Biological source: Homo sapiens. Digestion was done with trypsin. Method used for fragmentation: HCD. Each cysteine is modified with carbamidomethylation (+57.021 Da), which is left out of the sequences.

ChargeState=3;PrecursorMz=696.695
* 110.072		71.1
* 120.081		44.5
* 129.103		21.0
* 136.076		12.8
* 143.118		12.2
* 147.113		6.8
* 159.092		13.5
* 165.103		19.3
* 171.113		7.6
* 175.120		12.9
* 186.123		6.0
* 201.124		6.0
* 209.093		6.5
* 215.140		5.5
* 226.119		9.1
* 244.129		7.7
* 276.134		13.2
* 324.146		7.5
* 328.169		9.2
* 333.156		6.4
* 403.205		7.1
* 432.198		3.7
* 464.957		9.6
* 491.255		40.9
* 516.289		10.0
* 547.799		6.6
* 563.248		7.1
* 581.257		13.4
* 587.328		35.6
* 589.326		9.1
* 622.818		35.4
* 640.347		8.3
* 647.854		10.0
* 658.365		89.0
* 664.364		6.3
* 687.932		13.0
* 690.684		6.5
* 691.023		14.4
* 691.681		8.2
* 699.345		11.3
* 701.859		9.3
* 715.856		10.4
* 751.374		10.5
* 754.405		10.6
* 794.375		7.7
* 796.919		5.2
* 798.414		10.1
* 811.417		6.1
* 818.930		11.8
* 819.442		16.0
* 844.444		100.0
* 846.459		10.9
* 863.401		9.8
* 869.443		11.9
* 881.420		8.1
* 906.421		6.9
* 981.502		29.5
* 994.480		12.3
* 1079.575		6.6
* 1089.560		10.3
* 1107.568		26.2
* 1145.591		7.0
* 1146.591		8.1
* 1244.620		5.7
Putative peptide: [-17.0265]-QPDKENVSLLHWAAINNR
ID confidence: near certain
Chemical formula: C92H142N28O28
Calculated mass: 2087.0548 Da
Explained intensity: 66%
Source protein: Palmitoyltransferase ZDHHC13 (ZDHHC13, Q8IUH4)
Residues: 77-94
Precursor neutral mass: 2087.063 Da
Residues the ladder does not order: Q1-P2, D3-K4, N6-V7, S8-L9
Identified fragments: y7 (844.444); y6 (658.365); imm. H (110.072); y8 2+ (491.255); y5 (587.328); b11 2+ (622.818); y8 (981.502); b10 (1107.568); prec-NH3 3+ (691.023); imm. W (159.092); b5 (581.257); y1 (175.120); b9 (994.480); y14 2+ (818.930); y13 2+ (754.405); b13 2+ (751.374); b12 2+ (715.856); b10-H2O (1089.560); y4 (516.289); y11 2+ (647.854); b8-H2O (863.401); b7 (794.375); DK internal (244.129); HW internal (324.146); b5-H2O (563.248); y3 (403.205); a10 (1079.575); y9 2+ (547.799); b2 (209.093); prec-H2O 3+ (690.684); SL internal (201.124); b11 (1244.620); b8-H2O 2+ (432.198)